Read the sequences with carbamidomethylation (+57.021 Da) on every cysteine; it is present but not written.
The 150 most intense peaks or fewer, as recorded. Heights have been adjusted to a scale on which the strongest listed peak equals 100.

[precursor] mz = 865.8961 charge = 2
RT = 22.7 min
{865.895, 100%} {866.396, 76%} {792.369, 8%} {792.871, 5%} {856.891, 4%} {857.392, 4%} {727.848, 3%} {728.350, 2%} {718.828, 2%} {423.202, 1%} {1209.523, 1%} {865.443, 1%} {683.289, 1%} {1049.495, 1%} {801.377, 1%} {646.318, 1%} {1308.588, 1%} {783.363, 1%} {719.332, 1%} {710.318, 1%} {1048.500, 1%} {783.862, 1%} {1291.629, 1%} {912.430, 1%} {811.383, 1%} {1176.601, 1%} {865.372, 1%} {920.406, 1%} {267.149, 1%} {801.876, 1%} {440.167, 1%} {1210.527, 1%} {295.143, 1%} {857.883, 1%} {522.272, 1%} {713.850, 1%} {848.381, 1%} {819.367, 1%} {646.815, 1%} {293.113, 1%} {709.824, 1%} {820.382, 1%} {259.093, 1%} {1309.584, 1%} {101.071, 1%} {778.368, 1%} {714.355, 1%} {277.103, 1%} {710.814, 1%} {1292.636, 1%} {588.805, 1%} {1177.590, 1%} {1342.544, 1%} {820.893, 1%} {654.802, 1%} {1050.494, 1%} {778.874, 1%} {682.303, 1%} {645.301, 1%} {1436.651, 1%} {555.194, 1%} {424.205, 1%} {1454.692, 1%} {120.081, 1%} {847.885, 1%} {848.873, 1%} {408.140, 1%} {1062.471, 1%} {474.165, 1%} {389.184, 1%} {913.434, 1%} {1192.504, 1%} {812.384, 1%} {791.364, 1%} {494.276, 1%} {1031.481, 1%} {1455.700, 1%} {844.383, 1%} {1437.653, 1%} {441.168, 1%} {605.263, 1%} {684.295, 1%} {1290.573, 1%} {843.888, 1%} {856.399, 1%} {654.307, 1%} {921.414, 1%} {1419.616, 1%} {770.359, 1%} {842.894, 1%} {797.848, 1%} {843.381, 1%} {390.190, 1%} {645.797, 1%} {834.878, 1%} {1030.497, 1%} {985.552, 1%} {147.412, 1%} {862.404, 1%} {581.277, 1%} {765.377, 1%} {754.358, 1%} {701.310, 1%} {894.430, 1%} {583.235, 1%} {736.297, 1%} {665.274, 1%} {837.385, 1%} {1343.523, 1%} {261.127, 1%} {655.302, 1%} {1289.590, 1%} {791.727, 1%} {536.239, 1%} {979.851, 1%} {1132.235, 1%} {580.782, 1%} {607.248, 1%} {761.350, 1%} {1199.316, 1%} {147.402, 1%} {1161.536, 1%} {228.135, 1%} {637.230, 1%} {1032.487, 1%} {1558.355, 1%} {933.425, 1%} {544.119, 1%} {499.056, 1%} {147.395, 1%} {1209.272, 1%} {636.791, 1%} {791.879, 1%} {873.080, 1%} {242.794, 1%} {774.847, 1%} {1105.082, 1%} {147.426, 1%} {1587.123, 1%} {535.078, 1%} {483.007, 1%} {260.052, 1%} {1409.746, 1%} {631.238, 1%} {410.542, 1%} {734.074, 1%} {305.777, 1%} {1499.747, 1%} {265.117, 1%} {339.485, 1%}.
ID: FFQVCHTKKDYEE, high
Error: +0.4 ppm; Explained intensity: 95%; Bonds covered: 11 of 12; Order taken from the database: none
Fragment annotation: precursor++ at 865.90; precursor++ 13C at 866.40; b12++ at 792.37; b12++ 13C at 792.87; precursor-H2O++ at 856.89; precursor-H2O++ 13C at 857.39; b11++ at 727.85; b11++ 13C at 728.35; y11++ at 718.83; b3 at 423.20; y9 at 1209.52; y5 at 683.29; y8 at 1049.50; b10++ at 646.32; y10 at 1308.59; b12-H2O++ at 783.36; y11++ 13C at 719.33; y11-NH3++ at 710.32; b8 at 1048.50; b12-H2O++ 13C at 783.86; b10 at 1291.63; y7 at 912.43; y6 at 811.38; b9 at 1176.60; b7 at 920.41; a2 at 267.15; y3 at 440.17; y9 13C at 1210.53; b2 at 295.14; b4 at 522.27; b6 at 819.37; b10++ 13C at 646.82; YE internal at 293.11; y11-H2O++ at 709.82; y2-H2O at 259.09; y10 13C at 1309.58; imm Q at 101.07; y2 at 277.10; y11-NH3++ 13C at 710.81; b10 13C at 1292.64; b9++ at 588.81; y10++ at 654.80; y8 13C at 1050.49; b5 at 682.30; y11 at 1436.65; y4 at 555.19; b3 13C at 424.21; b11 at 1454.69; imm F at 120.08; DYE internal at 408.14; y7 13C at 913.43; y9-NH3 at 1192.50; y6 13C at 812.38; a6 at 791.36; a4 at 494.28; b8-NH3 at 1031.48; b11 13C at 1455.70; y11 13C at 1437.65; y3 13C at 441.17; y9++ at 605.26; y5 13C at 684.30; y10-H2O at 1290.57; a5 at 654.31; b7 13C at 921.41; y11-NH3 at 1419.62; b8-H2O at 1030.50; y7-H2O at 894.43; b5-NH3 at 665.27; y10++ 13C at 655.30; KDYE internal at 536.24; QV internal at 228.14; b8-NH3 13C at 1032.49; YE-CO internal at 265.12

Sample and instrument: Sample conditions: run type: standard. MS/MS fragmentation: HCD. Sample: chemically synthesised peptides.